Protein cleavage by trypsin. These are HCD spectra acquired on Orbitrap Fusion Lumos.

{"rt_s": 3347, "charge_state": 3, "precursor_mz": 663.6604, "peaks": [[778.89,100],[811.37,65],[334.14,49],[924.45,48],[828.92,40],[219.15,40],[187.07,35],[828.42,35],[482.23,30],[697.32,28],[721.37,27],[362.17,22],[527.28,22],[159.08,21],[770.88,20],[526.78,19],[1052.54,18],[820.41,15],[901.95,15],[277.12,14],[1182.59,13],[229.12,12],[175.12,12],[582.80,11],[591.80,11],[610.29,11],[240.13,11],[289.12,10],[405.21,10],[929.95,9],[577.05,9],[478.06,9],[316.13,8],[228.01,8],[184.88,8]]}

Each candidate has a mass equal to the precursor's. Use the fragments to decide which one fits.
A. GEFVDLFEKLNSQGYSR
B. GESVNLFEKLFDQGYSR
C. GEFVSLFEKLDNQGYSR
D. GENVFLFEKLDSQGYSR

A, that is, GEFVDLFEKLNSQGYSR.

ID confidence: confident
Fragment assignments:
  159.08 a2
  175.12 y1
  187.07 b2
  229.12 internal-DL
  277.12 internal-EF
  316.13 b3-H2O
  334.14 b3
  362.17 internal-FVD
  405.21 internal-FEK
  482.23 y4
  526.78 y9++
  527.28 y9++ M+1
  610.29 y5
  697.32 y6
  721.37 y12++
  778.89 y13++
  811.37 y7
  828.42 y14++
  828.92 y14++ M+1
  901.95 y15++
  924.45 y8
  1052.54 y9